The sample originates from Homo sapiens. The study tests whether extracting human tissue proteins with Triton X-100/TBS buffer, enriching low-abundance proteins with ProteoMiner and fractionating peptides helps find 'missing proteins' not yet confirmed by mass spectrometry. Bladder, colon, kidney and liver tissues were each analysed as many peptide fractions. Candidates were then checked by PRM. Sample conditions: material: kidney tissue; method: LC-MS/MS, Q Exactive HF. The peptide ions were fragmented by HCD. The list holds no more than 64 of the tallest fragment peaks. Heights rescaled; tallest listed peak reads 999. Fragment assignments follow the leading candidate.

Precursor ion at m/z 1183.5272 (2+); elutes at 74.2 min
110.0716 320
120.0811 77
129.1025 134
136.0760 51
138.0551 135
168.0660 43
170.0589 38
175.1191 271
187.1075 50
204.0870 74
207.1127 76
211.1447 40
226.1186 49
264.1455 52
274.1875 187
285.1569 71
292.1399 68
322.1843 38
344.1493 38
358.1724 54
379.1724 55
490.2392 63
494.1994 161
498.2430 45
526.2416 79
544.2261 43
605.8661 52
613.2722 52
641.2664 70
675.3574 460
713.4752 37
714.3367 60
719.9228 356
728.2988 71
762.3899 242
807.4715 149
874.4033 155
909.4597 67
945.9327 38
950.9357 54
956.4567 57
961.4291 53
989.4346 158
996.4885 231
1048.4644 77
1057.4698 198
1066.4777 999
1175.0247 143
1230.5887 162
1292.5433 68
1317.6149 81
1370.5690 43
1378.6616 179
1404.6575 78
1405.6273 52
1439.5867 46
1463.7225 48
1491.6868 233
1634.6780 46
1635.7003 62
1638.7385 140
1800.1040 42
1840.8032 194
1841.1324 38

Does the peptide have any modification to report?
No.

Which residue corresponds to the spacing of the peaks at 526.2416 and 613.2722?
gap=87.0306; residue=serine (S); residue mass=87.0320

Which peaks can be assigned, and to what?
y1 175.1191
y2 322.1843
y7 675.3574
y8 762.3899
y9 909.4597
y10 996.4885
y12 1230.5887
y13 1317.6149
y14 1404.6575
y15 1491.6868
y16 1638.7385
y18 1840.8032
y19²⁺ 989.4346
y21²⁺ 1066.4777
b5 526.2416
b6 613.2722
b7 728.2988
b13 1370.5690
y21-H2O²⁺ 1057.4698
b14-H2O 1439.5867
a2 207.1127
a5 498.2430
precursor-NH3²⁺ 1175.0247
int PGA 226.1186
int PGH 292.1399
int PGHS 379.1724
int PGHSD 494.1994
int PGHSDF 641.2664
imm(H) 110.0716
imm(F) 120.0811

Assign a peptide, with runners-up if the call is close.
SFPGHSDFSSSSFSFSPGAGAFR
Chance of being right: 99%
Other contenders: none

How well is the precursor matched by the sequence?
The expected m/z is 1183.5273, making the error -0.1 ppm.